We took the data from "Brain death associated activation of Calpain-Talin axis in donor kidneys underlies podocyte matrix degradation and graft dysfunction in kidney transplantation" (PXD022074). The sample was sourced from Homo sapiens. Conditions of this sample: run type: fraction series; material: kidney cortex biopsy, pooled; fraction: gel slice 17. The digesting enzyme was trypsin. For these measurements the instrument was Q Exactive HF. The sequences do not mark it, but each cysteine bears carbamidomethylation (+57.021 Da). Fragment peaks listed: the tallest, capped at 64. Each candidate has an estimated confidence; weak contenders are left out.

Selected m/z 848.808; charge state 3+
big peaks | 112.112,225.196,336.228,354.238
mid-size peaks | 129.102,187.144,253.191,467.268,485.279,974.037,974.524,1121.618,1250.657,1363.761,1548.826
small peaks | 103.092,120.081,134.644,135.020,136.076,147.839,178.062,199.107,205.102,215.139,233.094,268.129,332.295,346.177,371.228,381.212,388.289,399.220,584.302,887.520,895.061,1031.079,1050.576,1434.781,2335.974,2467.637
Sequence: [+26.0157]-IITMLPTSINAIEAYSGANGILKK
Probability: 85%
Close rivals: n/a
Modified residues: an acetaldehyde adduct on the N-terminus
Theoretical neutral mass: 2543.4033 Da
Intensity explained: 83%
Bonds covered: 12 of 23
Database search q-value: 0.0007
Source protein: 3-hydroxyisobutyrate dehydrogenase, mitochondrial (HIBADH, P31937)
Organism: Homo sapiens
Marked peaks: {"a2": 225.196, "b3": 354.238, "a1": 112.112, "b3-H2O": 336.228, "b2": 253.191, "y19++": 974.037, "IT-CO internal": 187.144, "y12": 1250.657, "y11": 1121.618, "y1-H2O": 129.102, "b4-H2O": 467.268, "b4": 485.279, "y15": 1548.826, "y13": 1363.761, "y9": 887.520, "TM internal": 233.094, "y14": 1434.781, "y10": 1050.576, "imm(Y)": 136.076, "PTSINA internal": 584.302, "IT internal": 215.139, "LPTS internal": 399.220, "y3": 388.289, "PT internal": 199.107, "ITM internal": 346.177}